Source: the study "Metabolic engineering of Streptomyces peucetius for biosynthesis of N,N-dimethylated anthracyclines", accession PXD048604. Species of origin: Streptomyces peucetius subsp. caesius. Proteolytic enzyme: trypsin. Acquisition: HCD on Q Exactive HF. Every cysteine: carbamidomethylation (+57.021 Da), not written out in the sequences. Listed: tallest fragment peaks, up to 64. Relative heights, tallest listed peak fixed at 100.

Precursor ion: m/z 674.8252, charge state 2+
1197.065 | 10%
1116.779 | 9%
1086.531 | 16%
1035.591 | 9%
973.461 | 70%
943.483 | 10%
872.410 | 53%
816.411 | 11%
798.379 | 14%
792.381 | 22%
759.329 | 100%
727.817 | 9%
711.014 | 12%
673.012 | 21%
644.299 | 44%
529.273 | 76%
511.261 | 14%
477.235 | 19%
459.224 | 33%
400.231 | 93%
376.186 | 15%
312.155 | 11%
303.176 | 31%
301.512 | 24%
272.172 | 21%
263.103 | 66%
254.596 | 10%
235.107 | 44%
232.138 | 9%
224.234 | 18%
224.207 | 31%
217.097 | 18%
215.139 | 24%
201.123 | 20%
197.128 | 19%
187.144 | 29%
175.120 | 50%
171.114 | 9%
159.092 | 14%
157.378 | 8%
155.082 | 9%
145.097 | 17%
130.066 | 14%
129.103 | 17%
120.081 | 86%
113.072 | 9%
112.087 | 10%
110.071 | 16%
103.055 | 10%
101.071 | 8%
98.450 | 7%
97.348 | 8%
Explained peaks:
* 112.087 = imm. R-17
* 120.081 = imm. F
* 175.120 = y1
* 187.144 = int. IT-28
* 197.128 = int. IT-18
* 215.139 = int. IT
* 232.138 = y2
* 235.107 = a2
* 263.103 = b2
* 303.176 = y3
* 376.186 = b3
* 400.231 = y4
* 459.224 = b4-18
* 477.235 = b4
* 511.261 = y5-18
* 529.273 = y5
* 644.299 = y6
* 759.329 = y7
* 872.410 = y8
* 973.461 = y9
* 1086.531 = y10
Top candidate: FDITIDDEPAGR (firm)
Modified residues: none
Theoretical neutral mass: 1347.6307 Da
Precursor mass error: +3.8 ppm
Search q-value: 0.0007
Neutral mass: 1347.636 Da
Specificity: one end was not made by the enzyme
Stretches of unproven order: F1-D2